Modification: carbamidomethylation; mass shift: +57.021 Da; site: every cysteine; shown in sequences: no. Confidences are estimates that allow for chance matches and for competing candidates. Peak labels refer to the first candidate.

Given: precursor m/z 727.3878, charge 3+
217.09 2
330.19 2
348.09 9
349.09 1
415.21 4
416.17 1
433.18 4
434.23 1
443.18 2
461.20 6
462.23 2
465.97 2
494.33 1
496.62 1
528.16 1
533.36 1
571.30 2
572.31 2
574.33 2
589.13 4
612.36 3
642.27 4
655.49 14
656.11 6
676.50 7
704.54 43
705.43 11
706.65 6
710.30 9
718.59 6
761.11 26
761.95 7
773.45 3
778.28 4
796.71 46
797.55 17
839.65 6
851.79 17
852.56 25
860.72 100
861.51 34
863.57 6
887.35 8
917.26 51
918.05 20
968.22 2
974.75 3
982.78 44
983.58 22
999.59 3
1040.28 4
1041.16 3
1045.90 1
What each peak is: b2 at 217.09, b3-H2O at 330.19, b3 at 348.09, y3 at 415.21, y3 iso1 at 416.17, a4 at 433.18, b4 at 461.20, b4 iso1 at 462.23, b5-NH3 at 572.31, b6-H2O at 642.27, y18 3+ at 655.49, y13 2+ at 704.54, y14 2+ at 761.11, b7 at 773.45, y15 2+ at 796.71, y16-H2O 2+ or y16-NH3 2+ at 851.79, y16 2+ at 860.72, b9 at 887.35, y17 2+ at 917.26, y18 2+ at 982.78, y19 2+ at 1040.28
Putative peptide: TDMIQALGGVEGILEHTLFK(+8) (99%)
Modifications: a heavy SILAC label on K20
Chemical formula: C91[13C]6H158N22[15N]2O30S
Calculated monoisotopic mass: 2179.1438 Da
Error: -1.0 ppm
Bonds covered: 9 of 19
Species: Homo sapiens
Precursor neutral mass: 2179.142 Da

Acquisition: This one is from Homo sapiens. Experimental condition: strain: 293T; material: cell lysate; extract: streptavidin affinity purification. Proteolytic enzyme: trypsin. These spectra were measured on LTQ Orbitrap Velos. Fragments were measured at unit resolution, so match them within 0.5 m/z.